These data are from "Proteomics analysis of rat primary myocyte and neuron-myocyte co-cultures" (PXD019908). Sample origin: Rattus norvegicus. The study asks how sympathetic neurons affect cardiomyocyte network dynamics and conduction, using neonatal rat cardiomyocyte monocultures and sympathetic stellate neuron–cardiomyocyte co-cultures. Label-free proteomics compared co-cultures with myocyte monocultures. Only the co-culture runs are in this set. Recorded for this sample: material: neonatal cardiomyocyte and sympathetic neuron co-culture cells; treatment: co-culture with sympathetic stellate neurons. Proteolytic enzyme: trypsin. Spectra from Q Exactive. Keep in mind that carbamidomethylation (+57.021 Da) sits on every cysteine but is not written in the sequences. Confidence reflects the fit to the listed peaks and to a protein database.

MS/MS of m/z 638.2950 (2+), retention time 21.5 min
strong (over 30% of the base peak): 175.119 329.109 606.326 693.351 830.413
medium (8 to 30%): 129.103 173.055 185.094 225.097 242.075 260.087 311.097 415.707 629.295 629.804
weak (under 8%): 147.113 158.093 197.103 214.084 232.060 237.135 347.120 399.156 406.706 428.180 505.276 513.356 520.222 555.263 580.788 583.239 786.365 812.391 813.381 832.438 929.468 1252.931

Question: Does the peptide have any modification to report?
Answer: No modification to report.

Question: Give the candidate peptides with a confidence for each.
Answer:
  DGSSVHSTTASAR | 0.90

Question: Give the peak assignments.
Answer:
| m/z | ion |
|---|---|
| 175.119 | y1 |
| 505.276 | y5 |
| 606.326 | y6 |
| 693.351 | y7 |
| 830.413 | y8 |
| 415.707 | y8^2+ |
| 929.468 | y9 |
| 580.788 | y12^2+ |
| 173.055 | b2 |
| 260.087 | b3 |
| 347.120 | b4 |
| 583.239 | b6 |
| 158.093 | y1-NH3 |
| 812.391 | y8-H2O |
| 813.381 | y8-NH3 |
| 406.706 | y8-H2O^2+ |
| 242.075 | b3-H2O |
| 329.109 | b4-H2O |
| 428.180 | b5-H2O |
| 629.295 | precursor-H2O^2+ |
| 197.103 | internal-HS-CO |
| 225.097 | internal-HS |
| 237.135 | internal-VH |

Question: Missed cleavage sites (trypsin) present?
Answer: No site was missed.

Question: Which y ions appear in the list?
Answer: y1, y5, y6, y7, y8, y9 and y12.